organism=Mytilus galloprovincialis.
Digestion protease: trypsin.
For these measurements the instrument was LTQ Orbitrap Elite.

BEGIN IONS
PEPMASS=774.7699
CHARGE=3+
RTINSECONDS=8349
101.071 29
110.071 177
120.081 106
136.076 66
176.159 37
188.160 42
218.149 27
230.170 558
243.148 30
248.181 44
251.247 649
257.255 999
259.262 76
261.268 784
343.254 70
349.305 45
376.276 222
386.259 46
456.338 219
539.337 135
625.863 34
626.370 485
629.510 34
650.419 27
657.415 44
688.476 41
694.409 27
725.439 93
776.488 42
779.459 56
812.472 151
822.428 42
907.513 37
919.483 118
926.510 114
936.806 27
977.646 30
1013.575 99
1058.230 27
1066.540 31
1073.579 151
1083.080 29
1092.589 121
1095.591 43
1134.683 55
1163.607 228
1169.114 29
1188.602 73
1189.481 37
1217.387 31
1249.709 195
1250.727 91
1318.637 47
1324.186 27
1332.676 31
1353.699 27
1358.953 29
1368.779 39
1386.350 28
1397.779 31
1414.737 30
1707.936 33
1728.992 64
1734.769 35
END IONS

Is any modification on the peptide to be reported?
Yes, modified as follows: a TMT 6/10/11-plex tag on the N-terminus, a TMT 6/10/11-plex tag on K2 and a TMT 6/10/11-plex tag on K14.

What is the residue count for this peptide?
Number of residues: 14.

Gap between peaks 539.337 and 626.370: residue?
That is a gap of 87.033, so it matches serine (S) (residue mass 87.032).

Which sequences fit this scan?
(tmt)-TK(tmt)FGIEDFNSVSYK(tmt) (confident, 99%)

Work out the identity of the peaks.
y(1): 376.276
y(2): 539.337
y(3): 626.370
y(4): 725.439
y(5): 812.472
y(6): 926.510
y(7): 1073.579
y(8): 1188.602
b(2): 688.476
b(6): 1134.683
b(7): 1249.709
imm(F): 120.081
imm(Y): 136.076
cleaved tag: 230.170